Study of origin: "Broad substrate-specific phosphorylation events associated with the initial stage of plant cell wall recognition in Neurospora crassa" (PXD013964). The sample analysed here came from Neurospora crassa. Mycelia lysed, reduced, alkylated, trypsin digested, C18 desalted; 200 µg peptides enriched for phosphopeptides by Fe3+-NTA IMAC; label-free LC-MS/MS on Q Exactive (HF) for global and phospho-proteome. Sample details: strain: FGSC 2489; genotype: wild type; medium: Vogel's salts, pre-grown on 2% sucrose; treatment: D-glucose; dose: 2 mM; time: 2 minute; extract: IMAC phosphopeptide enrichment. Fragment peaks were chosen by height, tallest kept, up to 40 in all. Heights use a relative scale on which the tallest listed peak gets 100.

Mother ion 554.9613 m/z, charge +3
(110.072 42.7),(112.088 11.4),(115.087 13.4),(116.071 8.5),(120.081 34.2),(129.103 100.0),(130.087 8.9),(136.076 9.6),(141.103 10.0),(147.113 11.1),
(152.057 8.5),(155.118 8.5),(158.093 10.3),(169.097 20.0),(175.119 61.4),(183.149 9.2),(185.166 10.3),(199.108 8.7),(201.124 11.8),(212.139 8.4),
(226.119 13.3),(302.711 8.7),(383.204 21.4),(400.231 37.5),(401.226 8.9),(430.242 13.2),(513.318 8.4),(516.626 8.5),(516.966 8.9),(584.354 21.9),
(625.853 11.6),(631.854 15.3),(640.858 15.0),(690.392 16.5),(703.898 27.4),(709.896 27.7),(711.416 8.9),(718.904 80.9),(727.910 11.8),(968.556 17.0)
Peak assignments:
  175.12 y1 +R
  400.23 y3 +PQ
  513.32 y4 +I
  584.35 y5 +A
  968.56 y9
  158.09 y1-NH3
  383.20 y3-NH3
  640.86 y12-H3PO4(2+)
  690.39 y13-H3PO4(2+)
  718.90 y14-H3PO4(2+)
  169.10 b2-NH3
  201.12 internal SI
  226.12 internal PQ
  112.09 R-NH3 immonium
What it could be: {"KGVSS[+79.9663]RPSSIAIPQR": 0.45, "KGVS[+79.9663]SRPSSIAIPQR": 0.40, "KGVSSRPSS[+79.9663]IAIPQR": 0.10, "KGVSSRPS[+79.9663]SIAIPQR": 0.05}
Observed mass: 1661.862 Da